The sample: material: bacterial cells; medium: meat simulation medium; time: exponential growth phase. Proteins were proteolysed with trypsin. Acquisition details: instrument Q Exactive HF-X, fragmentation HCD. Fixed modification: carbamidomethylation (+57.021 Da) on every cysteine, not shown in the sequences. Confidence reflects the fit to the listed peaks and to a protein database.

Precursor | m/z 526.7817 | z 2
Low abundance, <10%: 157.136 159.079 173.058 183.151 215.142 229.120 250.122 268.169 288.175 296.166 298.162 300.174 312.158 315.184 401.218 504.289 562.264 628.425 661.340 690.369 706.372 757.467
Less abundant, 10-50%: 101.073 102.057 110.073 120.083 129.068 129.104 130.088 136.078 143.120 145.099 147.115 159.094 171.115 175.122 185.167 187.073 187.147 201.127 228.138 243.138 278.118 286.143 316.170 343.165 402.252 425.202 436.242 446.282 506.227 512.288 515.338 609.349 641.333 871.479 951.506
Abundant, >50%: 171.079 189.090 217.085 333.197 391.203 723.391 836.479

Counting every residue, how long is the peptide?
8 residues.

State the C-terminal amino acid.
Lysine, K.

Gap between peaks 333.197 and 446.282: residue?
The gap comes to 113.085. The residue that fits is leucine or isoleucine (L/I), residue mass 113.084.

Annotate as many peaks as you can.
217.09 = b2; 333.20 = y2; 836.48 = y6; 189.09 = a2; 723.39 = y5; 391.20 = internal LNY; 147.12 = y1; 951.51 = y7; 609.35 = y4; 446.28 = y3; 129.10 = y1-H2O; 130.09 = y1-NH3; 159.09 = imm. W; 228.14 = internal LN; 201.13 = internal DL-CO; 136.08 = imm. Y; 278.12 = internal NY; 316.17 = y2-NH3; 343.17 = internal DLN; 229.12 = internal DL; 504.29 = internal LNYL; 300.17 = internal LW; 706.37 = y5-NH3; 315.18 = y2-H2O; 312.16 = b3-H2O; 250.12 = internal NY-CO

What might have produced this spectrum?
TDLNYLWK
Confidence in the match: 0.99
Other possibilities: none close

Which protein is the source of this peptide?
Uncharacterized protein (RAK27_05100, A0AAW9JTT9, Carnobacterium maltaromaticum), residues 2 to 9.